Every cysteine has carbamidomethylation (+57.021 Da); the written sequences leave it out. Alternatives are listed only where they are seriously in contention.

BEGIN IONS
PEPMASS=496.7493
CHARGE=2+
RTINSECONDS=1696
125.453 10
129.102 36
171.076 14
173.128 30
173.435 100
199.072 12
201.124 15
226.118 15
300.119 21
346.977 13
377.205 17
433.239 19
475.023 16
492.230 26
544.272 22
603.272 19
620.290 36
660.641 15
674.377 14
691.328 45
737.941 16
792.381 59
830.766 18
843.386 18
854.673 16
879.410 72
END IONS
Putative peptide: LSTAQDTEK
How sure: 99%
Also possible: nothing close
Mods: none; Calculated monoisotopic mass: 991.4822 Da; Intensity explained: 48%; Backbone bonds with an ion: 6 of 8; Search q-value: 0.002; Protein: Tudor domain-containing protein 6 (Tdrd6, P61407); Location: 738-746; Species: Mus musculus; Observed mass: 991.484 Da; Cleavage: one end was not made by the enzyme; Order not fixed by the main ion series: T7-K9
Assigned peaks: 129.102 [y1-H2O+], 173.128 [a2+], 201.124 [b2+], 377.205 [y3+], 492.230 [y4+], 620.290 [y5+], 691.328 [y6+], 792.381 [y7+], 879.410 [y8+]

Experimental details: The specimen is from Mus musculus. Experimental condition: material: testis lysate; treatment: SLX/SLXL1 antibody immunoprecipitation. The peptides come from proteins digested with trypsin. Fragmentation technique: HCD.